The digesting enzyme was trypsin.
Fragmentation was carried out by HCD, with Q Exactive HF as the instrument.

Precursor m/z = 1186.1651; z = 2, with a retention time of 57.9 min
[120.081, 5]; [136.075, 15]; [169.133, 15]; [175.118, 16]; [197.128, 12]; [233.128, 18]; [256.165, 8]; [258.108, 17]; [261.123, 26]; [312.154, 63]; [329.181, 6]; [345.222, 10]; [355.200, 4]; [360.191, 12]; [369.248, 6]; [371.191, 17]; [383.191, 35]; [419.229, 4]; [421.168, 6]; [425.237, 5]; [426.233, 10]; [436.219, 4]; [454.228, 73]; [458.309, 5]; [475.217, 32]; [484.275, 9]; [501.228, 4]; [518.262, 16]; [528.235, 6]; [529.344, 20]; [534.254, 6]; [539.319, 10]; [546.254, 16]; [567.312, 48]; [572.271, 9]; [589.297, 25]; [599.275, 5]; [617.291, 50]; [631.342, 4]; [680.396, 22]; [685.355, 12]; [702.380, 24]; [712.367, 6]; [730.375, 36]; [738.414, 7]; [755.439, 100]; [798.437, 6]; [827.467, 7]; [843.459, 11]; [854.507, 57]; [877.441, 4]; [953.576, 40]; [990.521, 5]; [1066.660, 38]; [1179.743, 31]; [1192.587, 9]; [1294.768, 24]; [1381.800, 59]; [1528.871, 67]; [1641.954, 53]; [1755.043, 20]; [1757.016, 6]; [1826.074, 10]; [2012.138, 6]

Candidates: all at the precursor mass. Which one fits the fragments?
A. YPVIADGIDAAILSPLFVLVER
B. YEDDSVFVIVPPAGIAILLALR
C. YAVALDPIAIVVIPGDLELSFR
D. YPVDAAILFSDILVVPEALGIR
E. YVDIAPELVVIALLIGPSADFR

D

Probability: 0.99
Fragment ions: 120.081 (imm F), 136.075 (imm Y), 169.133 (PV-28 internal), 175.118 (y1), 197.128 (PV internal), 233.128 (a2), 256.165 (AAI internal), 258.108 (DAA internal), 261.123 (b2), 312.154 (PVD internal), 345.222 (y3), 360.191 (b3), 369.248 (AAIL internal), 371.191 (DAAI internal), 383.191 (PVDA internal), 425.237 (VVPE internal), 454.228 (PVDAA internal), 458.309 (y4), 475.217 (b4), 518.262 (a5), 529.344 (y5), 546.254 (b5), 567.312 (PVDAAI internal), 589.297 (a6), 599.275 (b6-18), 617.291 (b6), 702.380 (a7), 712.367 (b7-18), 730.375 (b7), 738.414 (y7-17), 755.439 (y7), 843.459 (b8), 854.507 (y8), 953.576 (y9), 990.521 (b9), 1066.660 (y10), 1179.743 (y11), 1192.587 (b11), 1294.768 (y12), 1381.800 (y13), 1528.871 (y14), 1641.954 (y15), 1755.043 (y16), 1826.074 (y17), 2012.138 (y19)